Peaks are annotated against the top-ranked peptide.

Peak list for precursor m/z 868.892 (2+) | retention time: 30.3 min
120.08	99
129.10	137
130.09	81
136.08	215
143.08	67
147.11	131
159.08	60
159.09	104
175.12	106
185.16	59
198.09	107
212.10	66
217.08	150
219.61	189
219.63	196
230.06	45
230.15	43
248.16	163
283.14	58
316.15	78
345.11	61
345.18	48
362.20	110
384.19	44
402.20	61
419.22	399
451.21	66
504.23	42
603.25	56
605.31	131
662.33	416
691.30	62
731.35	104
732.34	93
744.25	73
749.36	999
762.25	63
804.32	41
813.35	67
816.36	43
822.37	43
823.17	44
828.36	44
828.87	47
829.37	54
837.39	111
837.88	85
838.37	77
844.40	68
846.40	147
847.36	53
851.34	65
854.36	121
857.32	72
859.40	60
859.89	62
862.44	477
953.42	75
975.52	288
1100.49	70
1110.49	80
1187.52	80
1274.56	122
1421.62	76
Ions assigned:
175.12: y1+
691.30: y6+
854.36: y7+
953.42: y8+
1100.49: y9+
1187.52: y10+
1274.56: y11+
1421.62: y12+
217.08: b2+
316.15: b3+
816.36: y14-H2O++
859.89: precursor-H2O++
120.08: imm. F
136.08: imm. Y
Best match: SEVFSSFVYSNAEDR
Estimated confidence: 0.99
Mods: none; Calculated mass: 1735.7689 Da; Bond coverage: 9 of 14; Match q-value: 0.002; From protein: T-complex protein 1 subunit zeta (PF3D7_0608700, C6KST5); Taxon: Plasmodium falciparum

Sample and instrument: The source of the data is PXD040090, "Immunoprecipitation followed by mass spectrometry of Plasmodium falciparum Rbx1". Sample origin: Plasmodium falciparum 3D7. Conditions of this sample: treatment: Myc-Trap immunoprecipitation; extract: anti-Myc immunoprecipitate eluate. The peptides come from proteins digested with trypsin. Spectra were acquired by HCD fragmentation; the instrument was Q Exactive HF.